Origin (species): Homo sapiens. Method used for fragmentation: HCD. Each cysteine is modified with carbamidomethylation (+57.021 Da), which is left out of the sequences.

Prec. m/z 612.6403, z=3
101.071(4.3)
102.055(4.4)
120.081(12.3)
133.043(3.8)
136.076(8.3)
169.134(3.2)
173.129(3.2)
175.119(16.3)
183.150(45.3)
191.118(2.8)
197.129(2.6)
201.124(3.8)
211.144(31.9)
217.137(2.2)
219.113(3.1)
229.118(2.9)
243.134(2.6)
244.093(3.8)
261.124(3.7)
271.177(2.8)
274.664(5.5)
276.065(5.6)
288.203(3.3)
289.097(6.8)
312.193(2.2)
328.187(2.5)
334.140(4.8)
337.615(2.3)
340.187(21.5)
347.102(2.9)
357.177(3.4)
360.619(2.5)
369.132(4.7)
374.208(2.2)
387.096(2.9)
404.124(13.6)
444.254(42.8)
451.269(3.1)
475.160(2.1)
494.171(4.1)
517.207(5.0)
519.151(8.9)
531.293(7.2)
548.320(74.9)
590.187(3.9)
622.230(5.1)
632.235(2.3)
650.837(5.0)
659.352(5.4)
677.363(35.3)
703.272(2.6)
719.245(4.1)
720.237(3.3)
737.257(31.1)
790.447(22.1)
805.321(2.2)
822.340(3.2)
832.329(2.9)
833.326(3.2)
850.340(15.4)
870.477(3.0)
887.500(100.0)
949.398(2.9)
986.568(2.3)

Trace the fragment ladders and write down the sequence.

Converting the precursor at m/z 612.6403 (3+) to neutral mass gives 1834.899 Da.

Beginning at water plus a proton (19.018), read the y ions from the C-terminus:
y1 175.119: +156.101 = R
y2 288.203: +113.084 = L/I
y3 451.269: +163.066 = Y
y4 548.320: +97.051 = P
y5 677.363: +129.043 = E
y6 790.447: +113.084 = L/I
y7 887.500: +97.053 = P
y8 986.568: +99.068 = V
MH+ exceeds the last y ion by 849.34, corresponding to a gap (residues unknown)

b series read N-terminus first; origin at a proton (1.007):
b2 219.113: +218.106 = a gap consistent with A + F
b3 334.140: +115.027 = D
b4 494.171: +160.031 = C(+57.02)
b5 622.230: +128.059 = Q
b6 737.257: +115.027 = D
b7 850.340: +113.083 = L/I

Reading, N- to C-terminus: [gap 218.106]DCQDLVPLEPYLR (unresolved stretches are given as masses). L = Leu or Ile.

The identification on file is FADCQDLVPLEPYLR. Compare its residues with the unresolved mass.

FA accounts for the 218.106 gap (calc. 218.106).
Its calculated mass is 1834.892 Da, and the precursor gives 1834.899.

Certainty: 0.99
Matched peaks: 101.071 = Q immonium | 102.055 = E immonium | 120.081 = F immonium | 133.043 = C(cam) immonium | 136.076 = Y immonium | 169.134 = internal VP-CO | 175.119 = y1 | 183.150 = internal PL-CO | 191.118 = a2 | 197.129 = internal VP | 201.124 = internal DL-CO | 211.144 = internal PL | 219.113 = b2 | 229.118 = internal DL | 243.134 = internal LE | 244.093 = internal QD | 261.124 = internal PY | 271.177 = y2-NH3 | 274.664 = y4 2+ | 276.065 = internal DC | 288.203 = y2 | 289.097 = internal CQ | 328.187 = internal DLV | 334.140 = b3 | 340.187 = internal PLE | 347.102 = internal ADC | 357.177 = internal QDL | 374.208 = internal PYL | 404.124 = internal DCQ | 444.254 = y7 2+ | 451.269 = y3 | 475.160 = internal ADCQ | 494.171 = b4 | 517.207 = internal CQDL | 519.151 = internal DCQD | 531.293 = y4-NH3 | 548.320 = y4 | 622.230 = b5 | 659.352 = y5-H2O | 677.363 = y5 | 719.245 = b6-H2O | 720.237 = b6-NH3 | 737.257 = b6 | 790.447 = y6 | 832.329 = b7-H2O | 850.340 = b7 | 870.477 = y7-NH3 | 887.500 = y7 | 986.568 = y8